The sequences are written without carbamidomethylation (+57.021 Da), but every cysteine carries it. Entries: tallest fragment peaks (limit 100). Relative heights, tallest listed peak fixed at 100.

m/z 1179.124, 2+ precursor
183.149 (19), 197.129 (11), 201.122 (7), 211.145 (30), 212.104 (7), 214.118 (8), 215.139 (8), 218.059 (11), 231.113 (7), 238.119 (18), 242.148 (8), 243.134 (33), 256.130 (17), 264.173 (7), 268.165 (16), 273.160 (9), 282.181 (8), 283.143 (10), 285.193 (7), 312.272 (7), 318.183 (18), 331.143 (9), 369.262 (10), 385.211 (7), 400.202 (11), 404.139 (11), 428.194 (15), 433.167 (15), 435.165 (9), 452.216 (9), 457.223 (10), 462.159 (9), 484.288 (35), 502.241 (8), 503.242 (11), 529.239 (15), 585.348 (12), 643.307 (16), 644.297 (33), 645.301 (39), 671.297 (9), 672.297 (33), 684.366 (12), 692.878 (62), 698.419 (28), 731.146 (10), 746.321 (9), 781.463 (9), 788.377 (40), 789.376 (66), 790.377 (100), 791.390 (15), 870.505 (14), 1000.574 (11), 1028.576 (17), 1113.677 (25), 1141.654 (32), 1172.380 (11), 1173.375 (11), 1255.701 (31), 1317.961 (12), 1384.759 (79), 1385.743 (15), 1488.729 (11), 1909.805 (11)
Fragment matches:
mz,ion
369.262,b3 +RIV
484.288,b4 +D
698.419,b6 +TL
870.505,b8 +TA
1028.576,b10 +SA
1141.654,b11 +L
1255.701,b12 +N
1384.759,b13 +E
692.878,b13++
243.134,y2-H2O
781.463,b7-H2O
684.366,b13-NH3++
1000.574,a10
214.118,internal AAA
238.119,internal PSA-H2O
256.130,internal PSA
385.211,internal AALE
Peptide matches:
* RIVDTLTASALNEPSAMAAALEL: 90%
Modified residues: none
Formula: C101H173N27O35S
Calculated monoisotopic mass: 2356.2308 Da
Matched intensity: 35%
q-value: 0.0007
Precursor neutral mass: 2356.233 Da
Order taken from the database: R1-V3, T5-L6, T7-A8, S9-A10, P14-L23

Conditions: Sample details: organism: Escherichia coli prey with Bdellovibrio bacteriovorus predator; strain: B. bacteriovorus HD100 Δbd0875 on E. coli S17-1; material: empty bdelloplasts enriched by Percoll gradient; genotype: predator deletion of bd0875 (MIDAS adhesin). The digesting enzyme was trypsin. Measured on Q Exactive (HCD).